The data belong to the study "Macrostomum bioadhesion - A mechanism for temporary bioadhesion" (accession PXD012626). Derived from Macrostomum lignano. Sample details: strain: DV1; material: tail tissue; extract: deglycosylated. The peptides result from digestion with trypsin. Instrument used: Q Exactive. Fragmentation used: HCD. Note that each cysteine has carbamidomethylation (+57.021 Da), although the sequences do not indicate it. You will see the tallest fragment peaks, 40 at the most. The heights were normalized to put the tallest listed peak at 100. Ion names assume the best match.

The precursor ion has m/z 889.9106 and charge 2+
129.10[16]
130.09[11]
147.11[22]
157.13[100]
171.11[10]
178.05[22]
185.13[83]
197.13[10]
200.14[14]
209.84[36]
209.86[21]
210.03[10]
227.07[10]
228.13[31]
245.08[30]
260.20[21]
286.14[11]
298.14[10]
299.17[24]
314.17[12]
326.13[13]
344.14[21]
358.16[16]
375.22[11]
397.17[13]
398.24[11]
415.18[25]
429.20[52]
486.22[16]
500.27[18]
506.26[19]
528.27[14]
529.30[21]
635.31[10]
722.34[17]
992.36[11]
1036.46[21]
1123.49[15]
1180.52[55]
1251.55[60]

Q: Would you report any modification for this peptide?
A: None.

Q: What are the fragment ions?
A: {"y1": 147.11, "y2": 260.20, "y3": 375.22, "y4": 506.26, "y5": 635.31, "y6": 722.34, "y9": 1036.46, "y10": 1123.49, "y11": 1180.52, "y12": 1251.55, "b2": 185.13, "b3": 314.17, "b4": 429.20, "b5": 528.27, "y1-H2O": 129.10, "y1-NH3": 130.09, "a2": 157.13, "a5": 500.27, "int VA": 171.11, "int ED-H2O": 227.07, "int VAG": 228.13, "int ED": 245.08, "int DVA": 286.14, "int EDV-H2O": 326.13, "int EDV": 344.14, "int IED": 358.16, "int EDVA": 415.18}

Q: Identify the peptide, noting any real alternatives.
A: AIEDVAGSGEQSEMDIK
Confidence: very strong

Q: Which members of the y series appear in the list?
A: y1, y2, y3, y4, y5, y6, y9, y10, y11 and y12.

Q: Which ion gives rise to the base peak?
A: You are looking at a2 at m/z 157.13, which corresponds to the first 2 residues (AI), charge 1+, minus CO.